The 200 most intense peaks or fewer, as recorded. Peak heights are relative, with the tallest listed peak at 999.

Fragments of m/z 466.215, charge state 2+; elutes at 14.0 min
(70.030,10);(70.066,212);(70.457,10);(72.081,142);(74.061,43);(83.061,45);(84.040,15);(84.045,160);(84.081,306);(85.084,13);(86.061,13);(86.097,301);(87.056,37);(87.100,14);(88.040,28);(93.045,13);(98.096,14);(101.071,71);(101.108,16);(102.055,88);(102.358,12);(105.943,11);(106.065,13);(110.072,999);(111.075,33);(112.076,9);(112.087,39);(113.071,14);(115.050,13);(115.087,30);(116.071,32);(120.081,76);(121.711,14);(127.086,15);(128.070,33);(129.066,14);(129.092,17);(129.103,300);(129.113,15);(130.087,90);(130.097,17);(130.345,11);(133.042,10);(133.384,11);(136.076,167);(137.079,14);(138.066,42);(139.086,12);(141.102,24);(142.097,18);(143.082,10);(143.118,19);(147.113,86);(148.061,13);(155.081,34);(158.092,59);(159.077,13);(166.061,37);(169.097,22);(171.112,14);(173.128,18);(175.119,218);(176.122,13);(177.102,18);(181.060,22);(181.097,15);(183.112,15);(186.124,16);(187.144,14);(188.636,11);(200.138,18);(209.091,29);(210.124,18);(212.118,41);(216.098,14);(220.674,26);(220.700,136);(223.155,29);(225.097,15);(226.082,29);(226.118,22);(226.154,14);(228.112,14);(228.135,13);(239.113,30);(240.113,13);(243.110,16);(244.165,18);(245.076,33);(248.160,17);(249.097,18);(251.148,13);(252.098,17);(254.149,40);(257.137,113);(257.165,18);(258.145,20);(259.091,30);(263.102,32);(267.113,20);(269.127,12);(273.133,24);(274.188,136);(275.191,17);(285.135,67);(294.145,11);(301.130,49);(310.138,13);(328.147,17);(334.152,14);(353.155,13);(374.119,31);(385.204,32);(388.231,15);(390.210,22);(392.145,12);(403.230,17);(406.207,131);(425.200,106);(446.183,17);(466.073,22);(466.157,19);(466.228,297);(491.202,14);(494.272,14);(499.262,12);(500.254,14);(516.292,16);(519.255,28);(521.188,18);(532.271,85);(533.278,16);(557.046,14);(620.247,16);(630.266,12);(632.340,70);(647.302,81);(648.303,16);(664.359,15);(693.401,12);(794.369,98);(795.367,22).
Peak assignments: y1+ 175.119, y2+ 274.188, y3+ 403.230, y4+ 532.271, y5+ 647.302, y6+ 794.369, b2+ 285.135, y1-NH3+ 158.092, a2+ 257.137, DEE internal 374.119, FDE internal 392.145, FDEE internal 521.188, imm. V 72.081, imm. E-H2O 84.045, imm. D 88.040, imm. E 102.055, imm. H 110.072, imm. R-NH3 112.087, imm. F 120.081, imm. R 129.113, imm. H 13C 111.075, y1+ 13C 176.122, y2+ 13C 275.191, y4+ 13C 533.278, y5+ 13C 648.303, y6+ 13C 795.367
Best match: HFDEEVR
Match confidence: very strong
Runners-up: none close
Molecular formula: C40H58N12O14; Theoretical neutral mass: 930.4195 Da; Intensity explained: 38%; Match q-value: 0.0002; Taxon: Plasmodium falciparum; Residues whose order the peaks leave open: none

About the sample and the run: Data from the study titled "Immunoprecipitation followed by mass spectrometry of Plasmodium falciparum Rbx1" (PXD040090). The sample originates from Plasmodium falciparum 3D7. Conditions of this sample: genotype: episomal PfRbx1-myc expression; treatment: Myc-Trap immunoprecipitation; extract: anti-Myc immunoprecipitate eluate. Digest: trypsin. Spectra were recorded on Q Exactive HF using HCD fragmentation.